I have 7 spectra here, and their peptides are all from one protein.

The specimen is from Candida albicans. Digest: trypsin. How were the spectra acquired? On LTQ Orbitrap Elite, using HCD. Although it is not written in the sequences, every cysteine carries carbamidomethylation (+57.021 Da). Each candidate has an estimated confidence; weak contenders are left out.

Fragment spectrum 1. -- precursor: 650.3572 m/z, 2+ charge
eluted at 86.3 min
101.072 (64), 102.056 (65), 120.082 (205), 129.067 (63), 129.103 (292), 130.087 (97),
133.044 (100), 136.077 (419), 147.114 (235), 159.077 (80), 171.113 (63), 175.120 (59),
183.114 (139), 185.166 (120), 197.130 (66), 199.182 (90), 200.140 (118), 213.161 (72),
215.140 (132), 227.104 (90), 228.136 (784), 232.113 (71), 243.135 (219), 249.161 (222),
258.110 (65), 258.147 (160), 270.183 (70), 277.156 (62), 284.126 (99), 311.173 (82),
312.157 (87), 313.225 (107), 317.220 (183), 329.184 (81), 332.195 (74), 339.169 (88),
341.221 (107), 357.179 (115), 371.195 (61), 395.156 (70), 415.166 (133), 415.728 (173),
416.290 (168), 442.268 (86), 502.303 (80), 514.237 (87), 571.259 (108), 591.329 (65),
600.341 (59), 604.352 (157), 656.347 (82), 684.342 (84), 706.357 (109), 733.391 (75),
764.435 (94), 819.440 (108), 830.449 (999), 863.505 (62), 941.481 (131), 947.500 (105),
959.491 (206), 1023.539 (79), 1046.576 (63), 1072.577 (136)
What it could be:
1. AGVLEPEGMVGIK [99%]
Annotation: 101.072 = a(2), 102.056 = imm. E, 129.067 = b(2), 129.103 = y(1)-H2O, 130.087 = y(1)-NH3, 147.114 = y(1), 171.113 = int(GI), 185.166 = int(VL-CO), 200.140 = a(3), 213.161 = int(VL), 215.140 = int(LE-CO), 227.104 = int(EP), 228.136 = b(3), 243.135 = int(LE), 270.183 = int(GVL), 284.126 = int(PEG), 313.225 = a(4), 317.220 = y(3), 341.221 = b(4), 415.166 = int(PEGM), 415.728 = y(8)^2+, 416.290 = y(4), 514.237 = int(PEGMV), 571.259 = int(PEGMVG), 604.352 = y(6), 733.391 = y(7), 830.449 = y(8), 941.481 = y(9)-H2O, 959.491 = y(9), 1072.577 = y(10)
Probable co-eluting peptide: LYCVYVAVGQK [z=2] - 277.156 = b(2), 332.195 = y(3), 502.303 = y(5), 764.435 = y(7), 863.505 = y(8), 1023.539 = y(9)

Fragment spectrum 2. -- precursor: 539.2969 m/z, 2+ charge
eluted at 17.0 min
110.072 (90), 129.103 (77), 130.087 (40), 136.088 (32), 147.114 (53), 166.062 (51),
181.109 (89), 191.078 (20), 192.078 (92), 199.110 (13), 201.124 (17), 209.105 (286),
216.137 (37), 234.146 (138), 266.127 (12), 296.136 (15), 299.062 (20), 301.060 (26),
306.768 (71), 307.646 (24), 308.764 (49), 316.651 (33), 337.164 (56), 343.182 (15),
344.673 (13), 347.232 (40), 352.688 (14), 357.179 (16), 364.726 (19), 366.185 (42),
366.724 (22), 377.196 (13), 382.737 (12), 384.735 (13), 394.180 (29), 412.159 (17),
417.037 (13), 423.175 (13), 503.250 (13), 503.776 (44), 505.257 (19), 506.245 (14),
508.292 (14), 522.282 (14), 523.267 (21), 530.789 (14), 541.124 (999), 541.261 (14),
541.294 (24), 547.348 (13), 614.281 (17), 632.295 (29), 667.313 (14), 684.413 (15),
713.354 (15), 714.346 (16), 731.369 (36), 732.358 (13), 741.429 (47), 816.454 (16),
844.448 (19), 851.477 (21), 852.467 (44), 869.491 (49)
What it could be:
1. AHQGHTVISK [99%]
Annotation: 110.072 = imm. H, 129.103 = y(1)-H2O, 130.087 = y(1)-NH3, 147.114 = y(1), 181.109 = a(2), 201.124 = int(TV), 209.105 = b(2), 216.137 = y(2)-H2O, 234.146 = y(2), 266.127 = b(5)^2+, 296.136 = int(GHT), 307.646 = b(6)-H2O^2+, 316.651 = b(6)^2+, 337.164 = b(3), 347.232 = y(3), 357.179 = b(7)-H2O^2+, 366.185 = b(7)^2+, 503.776 = y(9)^2+, 530.789 = precursor-NH3^2+, 547.348 = y(5), 614.281 = b(6)-H2O, 632.295 = b(6), 684.413 = y(6), 713.354 = b(7)-H2O, 731.369 = b(7), 741.429 = y(7), 816.454 = a(8), 844.448 = b(8), 851.477 = y(8)-H2O, 852.467 = y(8)-NH3, 869.491 = y(8)

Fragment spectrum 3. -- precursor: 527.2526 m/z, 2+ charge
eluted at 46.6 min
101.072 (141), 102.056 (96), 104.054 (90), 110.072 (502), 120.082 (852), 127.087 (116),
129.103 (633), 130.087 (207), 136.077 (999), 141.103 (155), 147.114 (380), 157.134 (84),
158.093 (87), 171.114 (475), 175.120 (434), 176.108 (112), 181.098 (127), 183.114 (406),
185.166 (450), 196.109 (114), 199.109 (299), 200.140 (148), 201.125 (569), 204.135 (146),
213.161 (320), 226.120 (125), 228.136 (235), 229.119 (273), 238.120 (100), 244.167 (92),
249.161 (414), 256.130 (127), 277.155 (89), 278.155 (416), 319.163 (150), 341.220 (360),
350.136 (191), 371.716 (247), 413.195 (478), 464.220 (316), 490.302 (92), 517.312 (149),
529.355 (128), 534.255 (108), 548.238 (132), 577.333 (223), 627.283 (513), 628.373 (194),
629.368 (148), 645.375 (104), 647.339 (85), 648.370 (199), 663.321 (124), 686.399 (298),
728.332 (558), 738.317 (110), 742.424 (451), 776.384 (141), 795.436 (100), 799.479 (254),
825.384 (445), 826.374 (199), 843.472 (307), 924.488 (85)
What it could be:
1. LDPTYGEMK [99%]
Annotation: 102.056 = imm. E, 104.054 = imm. M, 129.103 = y(1)-H2O, 130.087 = y(1)-NH3, 136.077 = imm. Y, 147.114 = y(1), 201.125 = a(2), 229.119 = b(2), 278.155 = y(2), 350.136 = int(YGE), 413.195 = y(7)^2+, 464.220 = y(4), 548.238 = int(PTYGE), 627.283 = y(5), 728.332 = y(6), 825.384 = y(7)
Probable co-eluting peptide: IGNDKQEFASTITR [z=3] - 171.114 = b(2), 175.120 = y(1), 490.302 = y(4), 577.333 = y(5), 648.370 = y(6), 795.436 = y(7), 924.488 = y(8)

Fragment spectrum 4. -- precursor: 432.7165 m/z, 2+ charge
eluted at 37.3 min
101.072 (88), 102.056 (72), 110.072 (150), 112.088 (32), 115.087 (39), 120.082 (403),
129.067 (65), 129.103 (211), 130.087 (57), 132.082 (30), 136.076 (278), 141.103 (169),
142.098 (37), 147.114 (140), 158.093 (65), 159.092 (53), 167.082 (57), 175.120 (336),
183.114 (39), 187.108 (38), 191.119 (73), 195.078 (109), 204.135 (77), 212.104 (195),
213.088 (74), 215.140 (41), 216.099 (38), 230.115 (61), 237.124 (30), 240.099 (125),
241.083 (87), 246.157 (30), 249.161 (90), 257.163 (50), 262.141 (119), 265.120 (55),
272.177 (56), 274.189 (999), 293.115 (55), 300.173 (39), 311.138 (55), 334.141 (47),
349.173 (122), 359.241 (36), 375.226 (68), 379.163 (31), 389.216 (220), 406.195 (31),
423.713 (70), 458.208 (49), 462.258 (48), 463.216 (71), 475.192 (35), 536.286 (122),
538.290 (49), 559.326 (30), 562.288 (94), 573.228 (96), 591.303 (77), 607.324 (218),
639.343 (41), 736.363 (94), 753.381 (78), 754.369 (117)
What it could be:
1. QEAFDVR [99%]
Annotation: 101.072 = a(1), 102.056 = imm. E, 112.088 = imm. R-NH3, 120.082 = imm. F, 158.093 = y(1)-NH3, 175.120 = y(1), 230.115 = a(2), 240.099 = b(2)-H2O, 241.083 = b(2)-NH3, 257.163 = y(2)-NH3, 274.189 = y(2), 311.138 = b(3)-H2O, 334.141 = int(AFD), 389.216 = y(3), 423.713 = precursor-H2O^2+, 458.208 = b(4)-H2O, 536.286 = y(4), 573.228 = b(5)-H2O, 607.324 = y(5), 736.363 = y(6)

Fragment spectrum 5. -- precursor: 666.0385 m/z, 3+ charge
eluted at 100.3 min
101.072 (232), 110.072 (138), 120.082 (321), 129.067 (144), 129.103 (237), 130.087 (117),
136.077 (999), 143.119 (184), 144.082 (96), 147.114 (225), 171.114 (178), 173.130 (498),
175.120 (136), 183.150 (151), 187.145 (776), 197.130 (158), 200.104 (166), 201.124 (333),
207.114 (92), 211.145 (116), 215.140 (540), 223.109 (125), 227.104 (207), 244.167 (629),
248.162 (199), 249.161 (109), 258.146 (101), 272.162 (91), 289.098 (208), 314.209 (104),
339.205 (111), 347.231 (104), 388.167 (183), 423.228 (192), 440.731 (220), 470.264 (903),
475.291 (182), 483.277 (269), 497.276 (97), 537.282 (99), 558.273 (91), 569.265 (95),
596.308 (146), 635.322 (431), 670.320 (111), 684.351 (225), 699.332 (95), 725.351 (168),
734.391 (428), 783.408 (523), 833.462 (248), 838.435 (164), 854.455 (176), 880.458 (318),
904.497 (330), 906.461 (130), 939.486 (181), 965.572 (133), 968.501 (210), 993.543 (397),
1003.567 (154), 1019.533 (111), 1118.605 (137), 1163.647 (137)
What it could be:
1. LTAERPDPIVAVVCGAVTK [99%]
Annotation: 129.103 = y(1)-H2O, 130.087 = y(1)-NH3, 147.114 = y(1), 187.145 = a(2), 197.130 = b(2)-H2O, 201.124 = y(4)-NH3^2+, 215.140 = b(2), 248.162 = y(2), 272.162 = int(AVT), 289.098 = int(CGA), 347.231 = y(3), 388.167 = int(VCGA), 423.228 = int(PDPI), 440.731 = b(8)^2+, 475.291 = y(5), 497.276 = b(9)^2+, 635.322 = y(6), 734.391 = y(7), 783.408 = b(7), 833.462 = y(8), 880.458 = b(8), 904.497 = y(9), 993.543 = b(9), 1003.567 = y(10), 1163.647 = b(11)
Probable co-eluting peptide: GAAYNAVFNTFR [z=2] - 129.067 = b(2), 175.120 = y(1), 200.104 = b(3), 537.282 = y(4), 684.351 = y(5), 854.455 = y(7), 968.501 = y(8)

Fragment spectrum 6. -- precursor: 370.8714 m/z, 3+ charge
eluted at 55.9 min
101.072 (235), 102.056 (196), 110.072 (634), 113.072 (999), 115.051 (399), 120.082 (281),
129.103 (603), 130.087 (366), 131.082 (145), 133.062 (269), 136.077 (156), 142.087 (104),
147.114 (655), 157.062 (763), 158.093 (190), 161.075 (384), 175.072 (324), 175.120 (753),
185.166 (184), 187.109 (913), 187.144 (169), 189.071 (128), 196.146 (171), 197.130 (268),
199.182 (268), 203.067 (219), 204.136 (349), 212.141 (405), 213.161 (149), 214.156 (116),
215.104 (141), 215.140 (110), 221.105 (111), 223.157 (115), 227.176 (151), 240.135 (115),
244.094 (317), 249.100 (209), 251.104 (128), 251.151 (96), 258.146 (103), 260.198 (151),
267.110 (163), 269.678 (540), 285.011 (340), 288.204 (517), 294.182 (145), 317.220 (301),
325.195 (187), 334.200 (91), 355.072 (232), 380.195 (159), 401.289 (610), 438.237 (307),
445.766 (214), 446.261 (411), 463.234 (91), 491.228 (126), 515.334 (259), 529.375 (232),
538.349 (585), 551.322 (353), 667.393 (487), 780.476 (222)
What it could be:
1. SDQLEHILR [99%]
Annotation: 101.072 = imm. Q, 102.056 = imm. E, 110.072 = imm. H, 158.093 = y(1)-NH3, 175.072 = a(2), 175.120 = y(1), 203.067 = b(2), 269.678 = y(4)^2+, 288.204 = y(2), 325.195 = y(5)-H2O^2+, 334.200 = y(5)^2+, 380.195 = int(LEH), 401.289 = y(3), 445.766 = y(7)-H2O^2+, 446.261 = y(7)-NH3^2+, 538.349 = y(4), 667.393 = y(5), 780.476 = y(6)

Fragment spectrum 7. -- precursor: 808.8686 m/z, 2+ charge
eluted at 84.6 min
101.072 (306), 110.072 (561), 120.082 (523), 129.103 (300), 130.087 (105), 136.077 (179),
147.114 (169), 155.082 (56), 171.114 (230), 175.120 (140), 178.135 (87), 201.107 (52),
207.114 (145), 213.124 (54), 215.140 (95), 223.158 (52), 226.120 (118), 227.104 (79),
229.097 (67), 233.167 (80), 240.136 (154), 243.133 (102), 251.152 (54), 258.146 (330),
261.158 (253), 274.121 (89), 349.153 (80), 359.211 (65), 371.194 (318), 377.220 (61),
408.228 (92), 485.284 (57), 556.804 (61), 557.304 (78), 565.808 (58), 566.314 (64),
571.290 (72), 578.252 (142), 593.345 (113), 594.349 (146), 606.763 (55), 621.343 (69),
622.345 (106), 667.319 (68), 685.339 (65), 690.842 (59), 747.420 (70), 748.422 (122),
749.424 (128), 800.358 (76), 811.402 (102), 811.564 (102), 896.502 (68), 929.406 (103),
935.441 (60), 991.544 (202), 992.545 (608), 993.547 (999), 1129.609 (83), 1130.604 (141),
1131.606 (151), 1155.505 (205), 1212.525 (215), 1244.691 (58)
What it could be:
1. IGSFGPEEDNYFNK [99%]
Annotation: 120.082 = imm. F, 129.103 = y(1)-H2O, 130.087 = y(1)-NH3, 136.077 = imm. Y, 147.114 = y(1), 171.114 = b(2), 240.136 = b(3)-H2O, 258.146 = b(3), 261.158 = y(2), 349.153 = int(GSFG), 408.228 = y(3), 571.290 = y(4), 578.252 = y(9)^2+, 606.763 = y(10)^2+, 685.339 = y(5), 800.358 = y(6), 929.406 = y(7), 1155.505 = y(9), 1212.525 = y(10)

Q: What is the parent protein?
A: Acetyl-CoA carboxylase (ACC1, A0A1D8PRR7).